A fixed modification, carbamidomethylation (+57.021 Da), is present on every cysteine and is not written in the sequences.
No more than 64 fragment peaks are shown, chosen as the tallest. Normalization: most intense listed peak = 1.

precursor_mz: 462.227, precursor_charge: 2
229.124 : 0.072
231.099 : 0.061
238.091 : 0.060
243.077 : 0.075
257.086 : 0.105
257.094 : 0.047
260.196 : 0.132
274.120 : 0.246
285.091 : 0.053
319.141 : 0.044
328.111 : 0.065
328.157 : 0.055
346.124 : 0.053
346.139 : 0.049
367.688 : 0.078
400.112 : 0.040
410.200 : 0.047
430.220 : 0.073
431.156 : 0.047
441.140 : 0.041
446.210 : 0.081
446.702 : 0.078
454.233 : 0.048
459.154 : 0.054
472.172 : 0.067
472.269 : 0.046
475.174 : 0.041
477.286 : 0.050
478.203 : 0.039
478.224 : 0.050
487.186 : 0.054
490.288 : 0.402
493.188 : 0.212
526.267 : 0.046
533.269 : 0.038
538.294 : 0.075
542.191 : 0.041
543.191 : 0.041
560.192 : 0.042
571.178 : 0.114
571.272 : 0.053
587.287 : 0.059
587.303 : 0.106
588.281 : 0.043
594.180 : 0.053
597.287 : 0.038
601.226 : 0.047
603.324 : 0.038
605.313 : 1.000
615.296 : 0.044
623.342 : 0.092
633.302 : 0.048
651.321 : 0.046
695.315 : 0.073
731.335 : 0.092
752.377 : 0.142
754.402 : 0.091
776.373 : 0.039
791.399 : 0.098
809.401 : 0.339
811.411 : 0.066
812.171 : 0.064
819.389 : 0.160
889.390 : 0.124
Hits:
1. NGFDTEIK, probability 99%
Bonds covered: 5 of 7; Order not fixed by the main ion series: T5-E6, I7-K8
Peak assignments: 231.099 [int. TE] | 260.196 [y2] | 319.141 [b3] | 328.111 [int. DTE-H2O] | 346.124 [int. DTE] | 367.688 [y6-H2O++] | 472.269 [y4-H2O] | 490.288 [y4] | 493.188 [int. FDTE] | 587.303 [y5-H2O] | 588.281 [y5-NH3] | 605.313 [y5] | 752.377 [y6] | 791.399 [y7-H2O] | 809.401 [y7]

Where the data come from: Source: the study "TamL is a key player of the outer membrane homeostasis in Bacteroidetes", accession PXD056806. Source organism: Flavobacterium johnsoniae. Sample details: medium: CYE medium. The peptides come from proteins digested with trypsin. The peptides were measured on timsTOF Pro.